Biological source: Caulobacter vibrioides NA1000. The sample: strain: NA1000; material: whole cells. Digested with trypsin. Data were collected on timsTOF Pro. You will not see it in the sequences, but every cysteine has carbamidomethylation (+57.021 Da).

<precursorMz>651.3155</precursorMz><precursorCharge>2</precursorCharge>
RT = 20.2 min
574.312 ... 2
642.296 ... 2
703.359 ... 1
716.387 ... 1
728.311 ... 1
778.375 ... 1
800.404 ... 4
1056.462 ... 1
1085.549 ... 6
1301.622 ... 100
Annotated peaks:
- y_5, 574.31
- y_6, 703.36
- y_7, 800.40
- y_9, 1085.55
- b_6, 728.31
- b_9, 1056.46
- precursor, 1301.62
Ranking:
1. SEERPEWAAAR (confidence 90%)
Modifications: none
Formula: C55H84N18O19
Calculated monoisotopic mass: 1300.6160 Da
Error: +0.3 ppm
Explained intensity: 96%
Protein match: DNA 3'-5' helicase (addA, A0A0H3CCR6)
Species: Caulobacter vibrioides
Neutral mass: 1300.616 Da
Order taken from the database: S1-E2, E3-R4, W7-A9, A10-R11